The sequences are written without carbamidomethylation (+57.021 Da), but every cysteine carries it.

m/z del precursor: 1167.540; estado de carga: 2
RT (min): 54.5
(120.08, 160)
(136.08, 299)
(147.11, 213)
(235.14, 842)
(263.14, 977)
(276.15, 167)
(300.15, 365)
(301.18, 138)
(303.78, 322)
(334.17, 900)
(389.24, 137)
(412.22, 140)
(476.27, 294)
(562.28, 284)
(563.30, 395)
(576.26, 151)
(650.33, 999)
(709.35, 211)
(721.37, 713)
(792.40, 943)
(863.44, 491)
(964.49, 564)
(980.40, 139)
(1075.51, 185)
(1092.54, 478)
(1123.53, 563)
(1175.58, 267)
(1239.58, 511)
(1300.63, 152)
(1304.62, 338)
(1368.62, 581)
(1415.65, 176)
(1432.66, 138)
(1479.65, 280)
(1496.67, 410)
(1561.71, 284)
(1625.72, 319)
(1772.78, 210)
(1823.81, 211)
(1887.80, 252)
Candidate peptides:
- YVALDFEQEM[Oxidation]QTAAASSSLEK [firm, 99%]
Molecular formula: C100H156N24O38S
Calculated mass: 2333.0733 Da
Backbone bonds with an ion: 19 of 20
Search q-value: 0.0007
Protein: Actin, cytoplasmic-like (LOC116301916, A0A6P8IJM9)
Precursor neutral mass: 2333.065 Da
Ions assigned:
* 120.08 = F immonium
* 136.08 = Y immonium
* 147.11 = y1
* 235.14 = a2
* 263.14 = b2
* 276.15 = y2
* 300.15 = int. ALD
* 334.17 = b3
* 389.24 = y3
* 476.27 = y4
* 562.28 = b5
* 563.30 = y5
* 650.33 = y6
* 709.35 = b6
* 721.37 = y7
* 792.40 = y8
* 863.44 = y9
* 964.49 = y10
* 1075.51 = y11-NH3
* 1092.54 = y11
* 1175.58 = y12-CH4SO
* 1239.58 = y12
* 1304.62 = y13-CH4SO
* 1368.62 = y13
* 1479.65 = y14-NH3
* 1496.67 = y14
* 1561.71 = y15-CH4SO
* 1625.72 = y15
* 1772.78 = y16
* 1823.81 = y17-CH4SO
* 1887.80 = y17

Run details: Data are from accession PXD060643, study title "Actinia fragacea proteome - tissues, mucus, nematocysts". Species of origin: Actinia fragacea. Sample details: extract: SDT buffer protein extract, trypsin digest. Digestion: trypsin. The measurements used Q Exactive HF as the mass spectrometer and HCD for fragmentation.